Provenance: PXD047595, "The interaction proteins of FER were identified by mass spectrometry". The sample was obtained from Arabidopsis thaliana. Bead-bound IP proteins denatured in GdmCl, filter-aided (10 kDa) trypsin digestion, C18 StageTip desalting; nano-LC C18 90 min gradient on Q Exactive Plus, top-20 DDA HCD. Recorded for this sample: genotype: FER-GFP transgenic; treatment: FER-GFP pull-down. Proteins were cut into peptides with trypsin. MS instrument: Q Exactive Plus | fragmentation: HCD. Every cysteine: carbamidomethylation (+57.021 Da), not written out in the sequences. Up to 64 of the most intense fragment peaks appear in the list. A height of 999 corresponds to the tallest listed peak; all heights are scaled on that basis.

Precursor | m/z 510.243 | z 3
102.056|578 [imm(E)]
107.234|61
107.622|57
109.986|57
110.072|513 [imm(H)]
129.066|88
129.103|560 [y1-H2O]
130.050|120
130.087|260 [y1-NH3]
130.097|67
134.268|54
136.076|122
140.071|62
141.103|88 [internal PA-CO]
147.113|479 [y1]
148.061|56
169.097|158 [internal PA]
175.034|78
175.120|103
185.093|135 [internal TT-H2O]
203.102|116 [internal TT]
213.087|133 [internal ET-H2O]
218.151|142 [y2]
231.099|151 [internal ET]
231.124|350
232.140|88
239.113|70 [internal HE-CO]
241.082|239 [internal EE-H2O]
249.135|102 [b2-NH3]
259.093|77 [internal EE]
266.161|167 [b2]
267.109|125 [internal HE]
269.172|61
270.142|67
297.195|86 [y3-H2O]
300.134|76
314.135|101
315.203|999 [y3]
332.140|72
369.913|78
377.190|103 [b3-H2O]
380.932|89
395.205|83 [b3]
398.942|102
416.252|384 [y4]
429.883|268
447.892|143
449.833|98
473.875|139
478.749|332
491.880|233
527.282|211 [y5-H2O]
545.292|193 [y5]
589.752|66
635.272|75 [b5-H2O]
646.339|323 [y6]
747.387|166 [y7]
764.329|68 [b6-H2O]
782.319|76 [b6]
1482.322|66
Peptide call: KHEEEETTETPAK
Reliability: 0.99
Elemental formula: C63H101N17O27
Calculated monoisotopic mass: 1527.7053 Da
Backbone bonds with an ion: 9 of 12
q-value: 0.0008
Measured neutral mass: 1527.707 Da
Stretches of unproven order: K1-H2